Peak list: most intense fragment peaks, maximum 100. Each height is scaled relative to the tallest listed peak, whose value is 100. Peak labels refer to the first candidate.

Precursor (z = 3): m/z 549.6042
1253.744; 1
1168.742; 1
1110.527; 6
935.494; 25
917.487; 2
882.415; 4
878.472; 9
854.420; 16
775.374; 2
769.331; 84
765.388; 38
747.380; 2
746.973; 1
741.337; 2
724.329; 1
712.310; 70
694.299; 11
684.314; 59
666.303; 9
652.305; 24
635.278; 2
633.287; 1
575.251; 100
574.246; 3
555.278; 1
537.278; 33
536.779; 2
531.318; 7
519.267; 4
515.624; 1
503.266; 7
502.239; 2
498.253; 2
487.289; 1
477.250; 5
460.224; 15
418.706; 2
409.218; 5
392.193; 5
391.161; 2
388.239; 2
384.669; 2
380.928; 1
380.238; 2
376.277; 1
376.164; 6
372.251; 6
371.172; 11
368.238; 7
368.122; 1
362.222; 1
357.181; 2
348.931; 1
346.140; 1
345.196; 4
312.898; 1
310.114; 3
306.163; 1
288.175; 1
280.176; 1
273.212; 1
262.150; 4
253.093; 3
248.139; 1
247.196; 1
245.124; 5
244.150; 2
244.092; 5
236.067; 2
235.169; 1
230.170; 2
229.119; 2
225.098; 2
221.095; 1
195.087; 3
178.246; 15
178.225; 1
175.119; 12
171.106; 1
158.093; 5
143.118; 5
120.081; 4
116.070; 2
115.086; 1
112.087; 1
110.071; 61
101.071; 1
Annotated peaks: 101.07 -> Imm-Q; 110.07 -> Imm-H; 112.09 -> Imm-R-NH3; 120.08 -> Imm-F; 158.09 -> y1-NH3; 175.12 -> y1; 195.09 -> internal HG; 225.10 -> internal DH-CO; 229.12 -> internal LD; 230.17 -> cleaved tag; 244.09 -> internal DQ; 245.12 -> y2-NH3; 253.09 -> internal DH; 262.15 -> y2; 310.11 -> internal DHG; 345.20 -> b1; 368.12 -> internal DDH; 376.16 -> b5-H2O^2+; 391.16 -> internal DQF; 392.19 -> y3-NH3; 409.22 -> y3; 460.22 -> b2; 498.25 -> b7^2+; 519.27 -> y4-H2O; 536.78 -> y9^2+; 537.28 -> y4; 575.25 -> b3; 635.28 -> y5-NH3; 652.31 -> y5; 684.31 -> a4; 694.30 -> b4-H2O; 712.31 -> b4; 741.34 -> a5; 747.38 -> y6-H2O; 765.39 -> y6; 769.33 -> b5; 854.42 -> a6; 878.47 -> y7; 882.42 -> b6; 917.49 -> y8-H2O; 935.49 -> y8; 1110.53 -> b8
Candidate peptides:
1. [TMT6plex]-DDDHGILDQFSR (99%)
PTMs: a TMT 6/10/11-plex tag on the N-terminus; Protein match: PALM2-AKAP2 fusion protein (PALM2AKAP2, Q9Y2D5); Taxon: Homo sapiens; Neutral mass: 1645.791 Da

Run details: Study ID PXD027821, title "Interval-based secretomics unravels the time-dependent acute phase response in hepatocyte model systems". Sample source (organism): Homo sapiens. Conditions of this sample: material: secretome (cell culture supernatant). Proteins were cut into peptides with trypsin. The instrument used was Q Exactive.